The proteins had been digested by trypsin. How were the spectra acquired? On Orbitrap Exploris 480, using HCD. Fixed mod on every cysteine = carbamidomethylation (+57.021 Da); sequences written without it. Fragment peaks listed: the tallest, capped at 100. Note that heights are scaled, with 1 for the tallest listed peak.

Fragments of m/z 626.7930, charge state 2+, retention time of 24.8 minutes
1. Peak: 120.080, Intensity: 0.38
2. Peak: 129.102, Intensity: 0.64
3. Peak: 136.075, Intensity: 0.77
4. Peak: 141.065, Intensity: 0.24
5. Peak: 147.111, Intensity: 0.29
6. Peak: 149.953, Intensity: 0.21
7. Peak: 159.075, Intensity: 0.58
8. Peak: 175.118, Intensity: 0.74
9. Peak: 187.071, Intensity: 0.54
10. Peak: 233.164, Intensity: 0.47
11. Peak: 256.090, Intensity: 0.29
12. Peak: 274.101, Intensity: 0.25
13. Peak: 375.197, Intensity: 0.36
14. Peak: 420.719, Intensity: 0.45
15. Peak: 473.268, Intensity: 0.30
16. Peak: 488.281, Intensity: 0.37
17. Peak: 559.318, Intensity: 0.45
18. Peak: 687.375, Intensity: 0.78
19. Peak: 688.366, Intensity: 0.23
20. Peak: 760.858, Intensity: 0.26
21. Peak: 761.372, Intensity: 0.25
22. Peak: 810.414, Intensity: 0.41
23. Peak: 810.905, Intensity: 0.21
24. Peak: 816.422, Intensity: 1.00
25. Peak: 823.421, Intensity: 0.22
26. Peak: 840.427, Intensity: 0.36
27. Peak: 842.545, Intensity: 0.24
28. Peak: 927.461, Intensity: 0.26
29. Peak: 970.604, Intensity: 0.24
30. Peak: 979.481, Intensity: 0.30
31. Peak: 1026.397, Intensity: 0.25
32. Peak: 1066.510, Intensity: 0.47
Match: GESYEQALAER 99%
Modifications: none
Elemental formula: C52H81N15O21
Monoisotopic mass: 1251.5731 Da
Precursor error: -1.4 ppm
Matched intensity: 54%
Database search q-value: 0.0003
Observed mass: 1251.571 Da
Residues whose order the peaks leave open: G1-E2, A9-E10
Identified fragments:
175.118	y1
375.197	y3
488.281	y4
559.318	y5
687.375	y6
816.422	y7
979.481	y8
1066.510	y9
187.071	b2
274.101	b3
256.090	b3-H2O
159.075	a2
136.075	Y immonium